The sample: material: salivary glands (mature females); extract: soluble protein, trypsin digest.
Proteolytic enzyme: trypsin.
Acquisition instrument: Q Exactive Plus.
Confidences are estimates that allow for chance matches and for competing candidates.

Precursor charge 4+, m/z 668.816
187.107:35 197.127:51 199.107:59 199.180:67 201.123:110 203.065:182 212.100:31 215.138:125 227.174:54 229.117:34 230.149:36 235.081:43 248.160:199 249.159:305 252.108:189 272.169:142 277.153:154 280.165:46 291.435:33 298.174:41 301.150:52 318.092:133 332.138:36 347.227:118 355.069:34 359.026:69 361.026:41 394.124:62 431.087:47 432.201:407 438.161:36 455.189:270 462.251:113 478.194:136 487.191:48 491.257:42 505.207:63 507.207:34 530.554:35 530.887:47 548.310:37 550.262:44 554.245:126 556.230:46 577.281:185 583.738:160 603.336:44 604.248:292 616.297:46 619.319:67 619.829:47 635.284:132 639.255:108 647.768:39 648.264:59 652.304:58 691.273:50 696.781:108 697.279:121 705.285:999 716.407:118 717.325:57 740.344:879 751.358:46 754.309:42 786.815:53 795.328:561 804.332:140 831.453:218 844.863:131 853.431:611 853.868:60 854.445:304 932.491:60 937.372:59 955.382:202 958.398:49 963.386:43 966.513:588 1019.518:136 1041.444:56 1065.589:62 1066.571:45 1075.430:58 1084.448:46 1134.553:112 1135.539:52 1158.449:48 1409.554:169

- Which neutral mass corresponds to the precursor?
  2671.235 Da = 4 × (m/z − 1.00728).

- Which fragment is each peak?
  248.160 y2, 347.227 y3, 462.251 y4, 577.281 y5, 740.344 y6, 853.431 y7, 966.513 y8, 1065.589 y9, 252.108 b2, 691.273 b6, 955.382 b8, 478.194 b8^2, 583.738 b10^2, 647.768 b12^2, 1409.554 b13, 705.285 b13^2, 804.332 b15^2, 853.868 b16^2, 230.149 y2-H2O, 235.081 b2-NH3, 394.124 b3-H2O, 937.372 b8-H2O, 639.255 b12-NH3^2, 696.781 b13-NH3^2, 795.328 b15-H2O^2, 844.863 b16-H2O^2, 199.107 internal TP, 199.180 internal LL-CO, 201.123 internal TV, 227.174 internal LL, 249.159 internal LY-CO, 277.153 internal LY, 280.165 internal PTV-H2O, 298.174 internal PTV, 455.189 internal PNAGD, 507.207 internal LYDD, 648.264 b12^2+i, 697.279 b13-NH3^2+i

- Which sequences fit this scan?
  NHC[+57.0215]AAHYTPNAGDPTVLLYDDVTK
Certainty: 0.99

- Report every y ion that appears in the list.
  y2, y3, y4, y5, y6, y7, y8 and y9.

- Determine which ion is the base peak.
  Assignment for m/z 705.285: b13^2, i.e. the first 13 residues (NHCAAHYTPNAGD), charge 2+.